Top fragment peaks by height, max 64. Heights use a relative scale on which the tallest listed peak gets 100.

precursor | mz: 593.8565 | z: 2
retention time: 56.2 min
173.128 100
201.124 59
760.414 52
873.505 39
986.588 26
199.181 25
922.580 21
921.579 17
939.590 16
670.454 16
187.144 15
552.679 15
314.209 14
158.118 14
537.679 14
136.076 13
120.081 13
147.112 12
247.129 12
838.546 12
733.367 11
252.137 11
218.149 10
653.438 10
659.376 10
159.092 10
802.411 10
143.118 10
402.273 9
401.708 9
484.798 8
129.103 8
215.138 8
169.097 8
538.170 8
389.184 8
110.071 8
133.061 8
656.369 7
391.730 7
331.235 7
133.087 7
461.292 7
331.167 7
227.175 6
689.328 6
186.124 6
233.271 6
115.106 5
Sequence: SILLTEQALAK
Confidence: 0.99
Mods: none
Precursor mass error: +1.3 ppm
Cleavages seen: 8 of 10
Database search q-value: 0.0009
Protein: Extracellular glycoprotein lacritin (LACRT, Q9GZZ8)
Location: 91-101
Measured neutral mass: 1185.698 Da
Explained peaks:
147.112: y1 +K
218.149: y2 +A
331.235: y3 +L
402.273: y4 +A
659.376: y6 +EQ
760.414: y7 +T
873.505: y8 +L
986.588: y9 +L
201.124: b2 +SI
314.209: b3 +L
129.103: y1-H2O
484.798: y9-H2O++
173.128: a2
187.144: internal LT-CO
199.181: internal IL-CO
215.138: internal LT
227.175: internal IL

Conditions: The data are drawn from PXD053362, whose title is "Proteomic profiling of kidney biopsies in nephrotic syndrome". Sample species: Homo sapiens. Sample conditions: material: laser-microdissected kidney biopsy tissue (FFPE); clinical group: idiopathic nephrotic syndrome. The protease here was trypsin. Recorded with HCD fragmentation (instrument: Orbitrap Exploris 480).